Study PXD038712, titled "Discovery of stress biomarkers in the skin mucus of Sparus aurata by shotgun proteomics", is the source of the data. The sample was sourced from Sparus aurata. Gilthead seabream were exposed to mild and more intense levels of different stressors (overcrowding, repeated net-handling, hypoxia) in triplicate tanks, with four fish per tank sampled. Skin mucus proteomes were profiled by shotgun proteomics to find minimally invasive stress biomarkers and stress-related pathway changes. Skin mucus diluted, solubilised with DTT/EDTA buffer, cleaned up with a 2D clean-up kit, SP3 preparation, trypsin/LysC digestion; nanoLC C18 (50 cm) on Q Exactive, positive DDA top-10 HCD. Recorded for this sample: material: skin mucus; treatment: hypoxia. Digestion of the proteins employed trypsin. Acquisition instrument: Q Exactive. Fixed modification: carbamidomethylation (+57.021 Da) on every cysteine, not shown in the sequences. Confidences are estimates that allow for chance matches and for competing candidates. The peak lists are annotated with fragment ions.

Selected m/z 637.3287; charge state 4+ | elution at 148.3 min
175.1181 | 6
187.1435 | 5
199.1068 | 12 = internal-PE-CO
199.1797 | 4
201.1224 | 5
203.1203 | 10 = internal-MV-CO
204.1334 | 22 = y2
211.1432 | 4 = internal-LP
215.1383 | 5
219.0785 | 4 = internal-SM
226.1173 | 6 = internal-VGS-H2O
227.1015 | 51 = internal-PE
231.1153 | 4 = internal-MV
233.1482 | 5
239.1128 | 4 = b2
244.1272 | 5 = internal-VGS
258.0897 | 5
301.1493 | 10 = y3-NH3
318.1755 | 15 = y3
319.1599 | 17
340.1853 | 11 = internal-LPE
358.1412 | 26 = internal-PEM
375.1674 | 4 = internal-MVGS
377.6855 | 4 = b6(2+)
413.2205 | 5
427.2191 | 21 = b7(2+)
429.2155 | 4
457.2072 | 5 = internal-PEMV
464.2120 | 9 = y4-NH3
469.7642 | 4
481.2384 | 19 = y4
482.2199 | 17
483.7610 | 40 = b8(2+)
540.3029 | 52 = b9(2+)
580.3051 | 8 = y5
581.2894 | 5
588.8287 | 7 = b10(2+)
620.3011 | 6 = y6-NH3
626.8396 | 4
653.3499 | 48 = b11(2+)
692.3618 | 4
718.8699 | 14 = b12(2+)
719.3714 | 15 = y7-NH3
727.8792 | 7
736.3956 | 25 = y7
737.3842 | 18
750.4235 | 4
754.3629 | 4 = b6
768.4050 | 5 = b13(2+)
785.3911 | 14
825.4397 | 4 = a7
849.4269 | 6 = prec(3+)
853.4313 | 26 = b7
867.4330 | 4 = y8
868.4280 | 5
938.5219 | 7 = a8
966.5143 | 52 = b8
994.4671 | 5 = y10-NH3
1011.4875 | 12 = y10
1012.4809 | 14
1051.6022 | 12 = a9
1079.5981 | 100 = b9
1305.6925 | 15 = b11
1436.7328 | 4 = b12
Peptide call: THLRDMVILPEMVGSMVGVYNGK - 99%
Mods: none; Molecular formula: C111H184N30O32S3; Precursor mass error: +0.1 ppm; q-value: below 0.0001; Source protein: 40S ribosomal protein S15 (RPS15, A0A671UJX3); Position in protein: 78-100; Observed mass: 2545.286 Da